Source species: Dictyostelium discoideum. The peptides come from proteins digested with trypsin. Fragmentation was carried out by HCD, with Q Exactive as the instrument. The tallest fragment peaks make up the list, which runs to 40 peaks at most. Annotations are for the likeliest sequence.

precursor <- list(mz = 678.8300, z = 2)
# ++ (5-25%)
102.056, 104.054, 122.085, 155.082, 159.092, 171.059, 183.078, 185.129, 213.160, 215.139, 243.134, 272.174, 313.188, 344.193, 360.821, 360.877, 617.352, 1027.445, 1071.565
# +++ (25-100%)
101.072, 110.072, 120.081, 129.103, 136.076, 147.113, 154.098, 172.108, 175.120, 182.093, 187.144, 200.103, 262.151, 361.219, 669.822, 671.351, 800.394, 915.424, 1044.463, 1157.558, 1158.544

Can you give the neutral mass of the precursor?
(m/z − 1.00728) × 2 = 1355.645 Da.

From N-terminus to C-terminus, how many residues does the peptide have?
Peptide length = 11 residues.

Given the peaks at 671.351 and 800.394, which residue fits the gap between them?
Here the gap is 129.043, a match for glutamate (E) with its residue mass of 129.043.

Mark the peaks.
175.120: y1; 262.151: y2; 361.219: y3; 671.351: y5; 800.394: y6; 915.424: y7; 1044.463: y8; 1157.558: y9; 200.103: b2; 313.188: b3; 344.193: y3-NH3; 1027.445: y8-NH3; 182.093: b2-H2O; 183.078: b2-NH3; 101.072: a1; 172.108: a2; 669.822: precursor-H2O^2; 185.129: internal-AL; 215.139: internal-LE-CO; 243.134: internal-LE; 102.056: imm(E); 120.081: imm(F); 136.076: imm(Y)

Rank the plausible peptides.
QALEDEYFVSR [99%]

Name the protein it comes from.
Citrate synthase, peroxisomal (cshA, Q8MQU6), residues 385 to 395.

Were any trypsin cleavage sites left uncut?
No, none.

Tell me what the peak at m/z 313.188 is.
m/z 313.188 = b3; the first 3 residues (QAL), charge 1+.